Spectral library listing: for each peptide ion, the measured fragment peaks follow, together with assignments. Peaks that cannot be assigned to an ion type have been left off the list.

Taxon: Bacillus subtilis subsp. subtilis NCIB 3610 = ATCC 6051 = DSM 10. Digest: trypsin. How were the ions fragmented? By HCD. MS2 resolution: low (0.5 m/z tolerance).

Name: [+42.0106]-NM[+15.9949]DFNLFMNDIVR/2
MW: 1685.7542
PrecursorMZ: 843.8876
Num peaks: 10
304.0 610 b2+
387.2 396 y3+
402.1 585 b3-NH3+
419.1 733 b3+
566.1 276 b4+
616.2 645 y5+
617.2 331 y5+ 13C
747.3 633 y6+
894.4 999 y7+
1007.3 307 y8+
Probability correct: 0.99

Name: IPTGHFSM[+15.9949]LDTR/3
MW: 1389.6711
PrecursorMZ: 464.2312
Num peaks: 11
276.2 999 y2+
391.2 72 y3+
426.7 529 y11+++
504.1 104 y4+
512.0 211 y8++
540.1 164 y9++
590.8 340 y10++
630.2 70 y11-H2O++
639.8 236 y11++
738.4 157 y6+
885.3 139 y7+
Probability correct: 0.99

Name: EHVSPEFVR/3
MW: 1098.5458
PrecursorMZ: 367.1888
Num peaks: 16
227.2 86 b4++
239.2 41 a2+
257.1 128 y2-NH3+
267.1 456 b2+
274.2 393 y2+
324.4 98 y5++ or y8+++
348.2 156 b3-H2O+
404.2 77 y3-NH3+
417.2 163 y7++
421.3 999 y3+
422.2 179 y3+ 13C
435.1 398 b4-H2O+
436.1 92 b4-H2O+ 13C
453.1 495 b4+
454.1 108 b4+ 13C
550.2 217 b5+ or y4+
Probability correct: 0.99

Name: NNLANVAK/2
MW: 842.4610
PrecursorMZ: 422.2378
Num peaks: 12
201.1 245 a2+ or y2-NH3+
212.1 336 b2-NH3+
218.2 369 y2+
229.2 615 b2+
317.2 243 y3+
325.1 153 b3-NH3+
342.2 201 b3+
413.7 795 p-H2O++
431.2 451 y4+
502.2 999 y5+
615.3 635 y6+
616.3 125 y6+ 13C
Probability correct: 0.99